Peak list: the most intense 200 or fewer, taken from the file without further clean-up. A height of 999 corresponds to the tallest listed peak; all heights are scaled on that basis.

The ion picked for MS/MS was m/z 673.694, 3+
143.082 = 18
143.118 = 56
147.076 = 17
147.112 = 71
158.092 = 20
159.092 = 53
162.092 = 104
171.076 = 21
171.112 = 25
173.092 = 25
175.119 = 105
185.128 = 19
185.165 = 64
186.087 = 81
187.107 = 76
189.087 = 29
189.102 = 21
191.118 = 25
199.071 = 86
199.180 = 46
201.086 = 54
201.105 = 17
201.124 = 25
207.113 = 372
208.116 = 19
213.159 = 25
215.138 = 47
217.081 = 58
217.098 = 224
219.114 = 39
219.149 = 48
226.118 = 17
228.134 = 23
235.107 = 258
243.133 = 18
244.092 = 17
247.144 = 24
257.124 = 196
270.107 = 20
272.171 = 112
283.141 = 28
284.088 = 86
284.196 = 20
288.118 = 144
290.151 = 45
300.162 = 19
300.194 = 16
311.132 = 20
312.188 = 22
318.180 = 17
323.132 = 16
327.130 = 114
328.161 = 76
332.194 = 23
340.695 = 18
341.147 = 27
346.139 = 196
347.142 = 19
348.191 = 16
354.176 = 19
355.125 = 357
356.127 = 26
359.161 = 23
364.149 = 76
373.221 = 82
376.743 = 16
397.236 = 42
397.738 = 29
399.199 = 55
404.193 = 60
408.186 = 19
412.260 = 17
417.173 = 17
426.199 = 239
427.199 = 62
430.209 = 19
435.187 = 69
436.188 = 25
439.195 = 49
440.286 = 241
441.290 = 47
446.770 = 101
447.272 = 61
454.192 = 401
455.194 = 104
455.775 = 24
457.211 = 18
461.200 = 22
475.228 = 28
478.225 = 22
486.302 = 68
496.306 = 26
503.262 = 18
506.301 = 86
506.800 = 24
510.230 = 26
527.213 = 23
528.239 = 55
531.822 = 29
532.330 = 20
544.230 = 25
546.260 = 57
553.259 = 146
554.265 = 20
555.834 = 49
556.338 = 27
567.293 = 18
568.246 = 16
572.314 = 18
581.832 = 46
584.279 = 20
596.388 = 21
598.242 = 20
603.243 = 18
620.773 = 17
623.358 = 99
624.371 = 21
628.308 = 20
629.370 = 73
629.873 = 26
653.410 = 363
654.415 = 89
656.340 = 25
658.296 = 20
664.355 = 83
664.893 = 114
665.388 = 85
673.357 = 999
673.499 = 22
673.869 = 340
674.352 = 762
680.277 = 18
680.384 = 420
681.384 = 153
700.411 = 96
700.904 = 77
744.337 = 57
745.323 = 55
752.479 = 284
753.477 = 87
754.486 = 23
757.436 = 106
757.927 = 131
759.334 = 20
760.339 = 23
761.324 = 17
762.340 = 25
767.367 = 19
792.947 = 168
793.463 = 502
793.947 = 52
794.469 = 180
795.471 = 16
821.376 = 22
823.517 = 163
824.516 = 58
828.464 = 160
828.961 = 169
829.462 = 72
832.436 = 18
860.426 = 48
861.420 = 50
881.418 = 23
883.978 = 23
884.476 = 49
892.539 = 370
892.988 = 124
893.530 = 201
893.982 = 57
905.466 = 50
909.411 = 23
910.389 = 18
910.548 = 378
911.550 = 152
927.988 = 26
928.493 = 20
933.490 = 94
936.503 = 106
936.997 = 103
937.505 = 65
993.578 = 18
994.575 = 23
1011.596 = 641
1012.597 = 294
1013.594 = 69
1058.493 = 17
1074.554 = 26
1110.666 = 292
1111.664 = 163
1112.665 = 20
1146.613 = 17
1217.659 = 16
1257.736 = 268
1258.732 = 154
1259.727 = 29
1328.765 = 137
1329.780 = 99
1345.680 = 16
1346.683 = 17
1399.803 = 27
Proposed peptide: FSEAANAAFVTSAVGRPPVK
Conf.: confident, 99%
PTMs: none
Molecular formula: C91H143N25O27
Cleavages seen: 17 of 19
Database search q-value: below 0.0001
Protein: ATP-binding protein (Pden_2566, A1B559)
Protein's organism: Paracoccus denitrificans
Order taken from the database: P17-V19
Peak identities:
1011.596,y10
910.548,y9
207.113,a2
892.539,y9-H2O
653.410,y6
1012.597,y10 isotope
1110.666,y11
752.479,y7
1257.736,y12
235.107,b2
440.286,y4
217.098,b2-H2O
893.530,y9-NH3
257.124,internal AAN
346.139,b3-H2O
828.961,y17++ isotope
792.947,y16++
1111.664,y11 isotope
823.517,y8
828.464,y17++
1258.732,y12 isotope
911.550,y9 isotope
288.118,internal SEA
1328.765,y13
892.988,y18++
664.893,y13++
757.436,y15++
936.503,y19++
936.997,y19++ isotope
446.770,y9-H2O++
1329.780,y13 isotope
700.411,y14++
654.415,y6 isotope
753.477,y7 isotope
199.071,internal SE-H2O
506.301,y10++
186.087,internal AN
364.149,b3
328.161,internal AANA
629.370,y12++
829.462,y17++ 2nd isotope
147.112,y1
435.187,b4
1013.594,y10 2nd isotope
937.505,y19++ 2nd isotope
447.272,y9-H2O++ isotope
404.193,internal NAAF
217.081,internal SE
824.516,y8 isotope
744.337,b8-H2O
143.118,internal AV-CO
745.323,b8-NH3
201.086,internal EA
555.834,y11++
884.476,y18-NH3++
219.149,internal FV-CO
441.290,y4 isotope
290.151,internal AAF
219.114,internal AF
189.087,internal TS
1259.727,y12 2nd isotope
556.338,y11++ isotope
1399.803,y14
927.988,b19-H2O++
629.873,y12++ isotope
173.092,internal EA-CO
762.340,b8
171.112,internal AV
436.188,b4 isotope
201.124,internal VT
191.118,internal AF-CO
247.144,internal FV
506.800,y10++ isotope
455.775,y9++
228.134,internal AVG
754.486,y7 2nd isotope
994.575,y10-NH3
881.418,a9
883.978,y18-H2O++
909.411,b9
596.388,y5
171.076,internal TS-H2O
158.092,internal AN-CO
1112.665,y11 2nd isotope
270.107,internal SEA-H2O
928.493,b19-H2O++ isotope
208.116,a2 isotope
347.142,b3-H2O isotope
143.082,internal AA
993.578,y10-H2O
603.243,b6-NH3
412.260,y8++
417.173,b4-H2O
318.180,internal AFV
376.743,y7++
348.191,internal FVT

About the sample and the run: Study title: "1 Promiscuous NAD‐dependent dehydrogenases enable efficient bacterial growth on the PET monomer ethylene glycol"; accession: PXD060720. Species sampled: Paracoccus denitrificans SD1. Sample conditions: material: cells. Cleaved with trypsin. The instrument in this experiment was Orbitrap Exploris 480; ions were fragmented by HCD.